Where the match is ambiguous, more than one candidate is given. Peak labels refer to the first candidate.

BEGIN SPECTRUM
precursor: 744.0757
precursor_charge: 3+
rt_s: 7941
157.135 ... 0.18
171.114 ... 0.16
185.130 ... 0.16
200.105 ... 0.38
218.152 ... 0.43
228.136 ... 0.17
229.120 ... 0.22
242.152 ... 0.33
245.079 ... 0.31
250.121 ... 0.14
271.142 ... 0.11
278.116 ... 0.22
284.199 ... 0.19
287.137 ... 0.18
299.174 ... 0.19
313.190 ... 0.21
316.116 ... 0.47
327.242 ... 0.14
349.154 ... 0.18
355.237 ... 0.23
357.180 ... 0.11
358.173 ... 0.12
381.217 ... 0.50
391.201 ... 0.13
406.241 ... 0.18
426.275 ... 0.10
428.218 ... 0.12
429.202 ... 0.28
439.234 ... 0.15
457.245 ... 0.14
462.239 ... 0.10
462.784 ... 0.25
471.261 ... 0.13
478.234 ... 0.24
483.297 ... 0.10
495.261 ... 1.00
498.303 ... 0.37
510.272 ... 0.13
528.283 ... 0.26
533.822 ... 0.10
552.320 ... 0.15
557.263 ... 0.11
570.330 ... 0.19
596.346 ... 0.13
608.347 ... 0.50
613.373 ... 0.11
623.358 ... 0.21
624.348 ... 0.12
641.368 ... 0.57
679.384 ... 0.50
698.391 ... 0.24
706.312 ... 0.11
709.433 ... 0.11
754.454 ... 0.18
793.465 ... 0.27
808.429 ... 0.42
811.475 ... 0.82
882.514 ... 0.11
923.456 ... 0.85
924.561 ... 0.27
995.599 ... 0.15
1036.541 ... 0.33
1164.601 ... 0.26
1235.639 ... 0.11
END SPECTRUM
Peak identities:
| m/z | ion |
|---|---|
| 157.135 | int. IA-CO |
| 171.114 | b2 |
| 185.130 | int. IA |
| 200.105 | int. QA |
| 218.152 | y2 |
| 228.136 | int. IN |
| 229.120 | int. LD |
| 242.152 | int. GIA |
| 245.079 | int. DE |
| 250.121 | int. NY-CO |
| 271.142 | int. AAGA |
| 278.116 | int. NY |
| 284.199 | b3 |
| 287.137 | int. ASQ |
| 299.174 | int. AIN |
| 313.190 | int. QAL |
| 316.116 | int. DEA |
| 327.242 | a4 |
| 349.154 | int. NYA |
| 355.237 | b4 |
| 357.180 | int. GALD |
| 358.173 | int. ASQA |
| 381.217 | y3 |
| 391.201 | int. INY |
| 428.218 | int. EAIN |
| 429.202 | int. ALDE |
| 462.239 | int. AINY |
| 478.234 | y4-NH3 |
| 495.261 | y4 |
| 552.320 | b6-H2O |
| 570.330 | b6 |
| 608.347 | y5 |
| 613.373 | a7 |
| 623.358 | b7-H2O |
| 624.348 | b7-NH3 |
| 641.368 | b7 |
| 679.384 | y6 |
| 754.454 | b8 |
| 793.465 | b9-H2O |
| 808.429 | y7 |
| 811.475 | b9 |
| 923.456 | y8 |
| 924.561 | b10 |
| 995.599 | b11 |
| 1036.541 | y9 |
| 1164.601 | y11 |
| 1235.639 | y12 |
Best hit: IGIASQALGIAAGALDEAINYAK, probability 99%
Formula: C99H164N26O32 | Calculated mass: 2229.2005 Da | Intensity explained: 83% | Bond coverage: 18 of 22 | Precursor neutral mass: 2229.205 Da | Order not shown by the fragments: I1-G2, S5-Q6, G13-A14, A22-K23

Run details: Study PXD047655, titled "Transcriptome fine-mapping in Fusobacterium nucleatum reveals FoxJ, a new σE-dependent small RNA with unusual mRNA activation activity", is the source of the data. The sample was obtained from Fusobacterium nucleatum subsp. nucleatum ATCC 23726. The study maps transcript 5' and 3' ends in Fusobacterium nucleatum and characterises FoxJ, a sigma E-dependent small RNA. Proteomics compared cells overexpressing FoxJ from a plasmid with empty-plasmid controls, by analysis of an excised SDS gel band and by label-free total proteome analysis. Recorded for this sample: strain: ATCC 23726; material: cells; genome: NZ_CP028109.1. Protease for the digest: trypsin. Acquisition: HCD on Orbitrap Fusion.